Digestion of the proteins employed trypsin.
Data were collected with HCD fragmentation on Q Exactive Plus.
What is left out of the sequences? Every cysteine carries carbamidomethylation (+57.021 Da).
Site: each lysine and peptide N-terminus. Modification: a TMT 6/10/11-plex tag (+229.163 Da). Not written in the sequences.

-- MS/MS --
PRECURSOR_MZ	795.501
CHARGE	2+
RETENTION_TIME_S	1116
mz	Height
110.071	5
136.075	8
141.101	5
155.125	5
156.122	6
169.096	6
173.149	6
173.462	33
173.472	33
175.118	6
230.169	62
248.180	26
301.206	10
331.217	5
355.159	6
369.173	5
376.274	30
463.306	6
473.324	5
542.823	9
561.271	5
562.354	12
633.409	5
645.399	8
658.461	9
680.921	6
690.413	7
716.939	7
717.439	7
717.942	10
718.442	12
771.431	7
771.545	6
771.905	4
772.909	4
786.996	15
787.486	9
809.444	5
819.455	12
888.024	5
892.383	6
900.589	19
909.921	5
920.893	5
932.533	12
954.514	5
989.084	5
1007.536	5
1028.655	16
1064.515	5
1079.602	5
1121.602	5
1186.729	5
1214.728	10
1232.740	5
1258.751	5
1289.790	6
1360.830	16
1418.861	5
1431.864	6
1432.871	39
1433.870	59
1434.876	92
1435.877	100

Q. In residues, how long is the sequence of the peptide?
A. The peptide has 7 residues.

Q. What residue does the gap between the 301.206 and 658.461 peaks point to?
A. The difference is 357.255, which corresponds to lysine (K) with a TMT 6/10/11-plex tag, residue mass 357.258.

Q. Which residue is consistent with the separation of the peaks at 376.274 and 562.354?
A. Subtraction gives 186.080, which matches the residue mass of tryptophan (W) (186.079).

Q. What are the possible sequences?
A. AKLEQWK (very high)

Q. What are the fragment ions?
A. {"cleaved tag": 230.169, "b(1)+": 301.206, "y(1)+": 376.274, "y(2)+": 562.354, "y(6)++": 645.399, "b(2)+": 658.461, "y(3)+": 690.413, "b(3)+": 771.545, "parent-NH3++": 786.996, "y(4)+": 819.455, "b(4)+": 900.589, "y(5)+": 932.533, "b(5)+": 1028.655, "a(6)+": 1186.729, "b(6)+": 1214.728, "y(6)+": 1289.790}